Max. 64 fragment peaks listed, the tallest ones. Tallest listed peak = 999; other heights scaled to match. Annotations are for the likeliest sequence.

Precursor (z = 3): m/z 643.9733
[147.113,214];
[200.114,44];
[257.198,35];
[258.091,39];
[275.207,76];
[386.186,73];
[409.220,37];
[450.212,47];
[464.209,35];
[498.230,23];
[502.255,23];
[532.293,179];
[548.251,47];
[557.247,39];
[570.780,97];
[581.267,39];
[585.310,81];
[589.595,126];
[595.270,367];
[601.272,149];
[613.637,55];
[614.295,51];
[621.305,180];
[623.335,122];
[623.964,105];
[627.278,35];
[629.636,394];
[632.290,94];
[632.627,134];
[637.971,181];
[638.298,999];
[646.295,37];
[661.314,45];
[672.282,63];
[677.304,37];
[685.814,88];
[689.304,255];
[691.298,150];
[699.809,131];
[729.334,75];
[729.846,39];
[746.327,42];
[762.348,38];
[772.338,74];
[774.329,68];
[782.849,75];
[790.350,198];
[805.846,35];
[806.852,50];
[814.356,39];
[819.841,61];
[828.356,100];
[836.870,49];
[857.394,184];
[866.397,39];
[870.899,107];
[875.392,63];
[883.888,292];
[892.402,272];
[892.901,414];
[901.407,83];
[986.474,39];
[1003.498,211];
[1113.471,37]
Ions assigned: 147.113 is y1; 200.114 is b1; 257.198 is y2-H2O; 258.091 is int(PC(cam)); 275.207 is y2; 386.186 is int(PC(cam)K); 409.220 is y6^2; 464.209 is b7^2; 502.255 is y8^2; 532.293 is y4; 557.247 is b9^2; 570.780 is y9^2; 621.305 is y10^2; 637.971 is parent-H2O^3; 638.298 is parent-NH3^3; 672.282 is b5-NH3; 689.304 is b5; 691.298 is b11-NH3^2; 699.809 is b11^2; 729.334 is y12^2; 772.338 is b6-H2O; 790.350 is b6; 819.841 is b13-NH3^2; 828.356 is b13^2; 857.394 is y14-NH3^2; 883.888 is b14-NH3^2; 892.402 is b14^2; 892.901 is b14^2+i; 986.474 is y8-NH3; 1003.498 is y8; 1113.471 is b9
Potential peptides:
#1 (carb)-RC(cam)LSETHGEREPC(cam)KK (prob. 99%)
Mods: carbamylation on the N-terminus, carbamidomethylation on C2 and carbamidomethylation on C13
Elemental formula: C76H128N28O27S2
Theoretical neutral mass: 1928.8945 Da
Mass error: +1.8 ppm
Share of listed intensity explained: 63%
Protein match: E3 SUMO-protein ligase CBX4 (CBX4, O00257)
Residues: 412-426

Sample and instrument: This sample is of Homo sapiens origin. Experimental condition: strain: U2OS; treatment: untreated; time: 0 h; extract: His10-SUMO-2 conjugate purification (denaturing). The protease used was trypsin. Fragmented using HCD.